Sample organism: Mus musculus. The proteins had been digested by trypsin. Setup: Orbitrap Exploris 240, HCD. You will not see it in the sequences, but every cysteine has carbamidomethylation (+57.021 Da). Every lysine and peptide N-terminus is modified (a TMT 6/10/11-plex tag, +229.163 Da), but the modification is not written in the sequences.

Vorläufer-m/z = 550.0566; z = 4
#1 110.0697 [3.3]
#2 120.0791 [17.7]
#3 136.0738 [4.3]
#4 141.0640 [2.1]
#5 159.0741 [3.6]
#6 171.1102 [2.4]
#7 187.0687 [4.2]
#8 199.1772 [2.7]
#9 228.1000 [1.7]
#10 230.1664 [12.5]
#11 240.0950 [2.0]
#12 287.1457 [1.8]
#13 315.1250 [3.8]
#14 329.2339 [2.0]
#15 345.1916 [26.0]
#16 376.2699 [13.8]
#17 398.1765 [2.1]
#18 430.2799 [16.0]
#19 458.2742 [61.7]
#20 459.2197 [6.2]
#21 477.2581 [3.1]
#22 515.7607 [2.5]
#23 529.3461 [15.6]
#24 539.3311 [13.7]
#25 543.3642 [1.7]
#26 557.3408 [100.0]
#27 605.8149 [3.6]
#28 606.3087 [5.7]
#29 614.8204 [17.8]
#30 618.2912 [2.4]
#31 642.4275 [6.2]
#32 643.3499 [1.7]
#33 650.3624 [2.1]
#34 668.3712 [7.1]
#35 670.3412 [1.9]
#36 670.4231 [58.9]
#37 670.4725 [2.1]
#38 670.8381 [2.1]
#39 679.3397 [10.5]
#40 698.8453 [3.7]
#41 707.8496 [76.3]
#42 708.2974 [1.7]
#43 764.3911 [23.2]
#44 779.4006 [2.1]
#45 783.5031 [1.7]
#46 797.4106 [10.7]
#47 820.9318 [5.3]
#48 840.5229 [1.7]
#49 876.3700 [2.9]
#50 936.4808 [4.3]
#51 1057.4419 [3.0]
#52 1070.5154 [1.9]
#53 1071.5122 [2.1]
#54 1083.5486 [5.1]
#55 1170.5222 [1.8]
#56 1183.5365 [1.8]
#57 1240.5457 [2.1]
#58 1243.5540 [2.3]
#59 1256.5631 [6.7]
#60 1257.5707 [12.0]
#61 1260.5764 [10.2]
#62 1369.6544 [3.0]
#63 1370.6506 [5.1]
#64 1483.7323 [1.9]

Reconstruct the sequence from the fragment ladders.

Precursor neutral mass is 2196.197 Da (m/z 550.0566, charge state 4+).

y ladder from the C-terminus, baseline water + proton = 19.018:
y1 376.2699: +357.2521 = K(+229.16)
y2 539.3311: +163.0612 = Y
y3 668.3712: +129.0401 = E
y4 797.4106: +129.0394 = E
What remains between the final y ion and the whole peptide (MH+)? 1399.79 = a stretch of undetermined residues

b series read N-terminus first; origin at a proton (1.007):
b1 345.1916: +344.1843 = D with the terminal +229.16
b2 458.2742: +113.0826 = L/I
b3 557.3408: +99.0666 = V
b4 670.4231: +113.0823 = L/I
b5 783.5031: +113.0800 = L/I
b6 840.5229: +57.0198 = G

From b 840.5229, y 797.4106 and the neutral mass: 560.28 = a stretch of undetermined residues

Result: DLVLLG<gap 560.28>EEYK, incomplete where a mass is shown. L = Leu or Ile.

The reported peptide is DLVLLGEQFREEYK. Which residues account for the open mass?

- EQFR: calculated 560.271, observed 560.28
The whole peptide comes to 2196.220 Da, against 2196.197 measured.

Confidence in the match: 99%
Matched peaks: y1 at 376.2699 | y2 at 539.3311 | y3 at 668.3712 | y4 at 797.4106 | y5++ at 477.2581 | y7++ at 614.8204 | y8++ at 679.3397 | y9++ at 707.8496 | y10++ at 764.3911 | y11++ at 820.9318 | b1 at 345.1916 | b2 at 458.2742 | b3 at 557.3408 | b4 at 670.4231 | b5 at 783.5031 | b6 at 840.5229 | y3-H2O at 650.3624 | y4-H2O at 779.4006 | y5-NH3 at 936.4808 | y6-NH3 at 1083.5486 | y7-H2O++ at 605.8149 | y7-NH3++ at 606.3087 | y8-H2O++ at 670.3412 | y9-H2O++ at 698.8453 | a2 at 430.2799 | a3 at 529.3461 | a4 at 642.4275 | int GE-CO at 159.0741 | int LG at 171.1102 | int GE at 187.0687 | int GEQ at 315.1250 | immonium F at 120.0791 | immonium Y at 136.0738 | intact tag at 230.1664 | y8-H2O++ 13C at 670.8381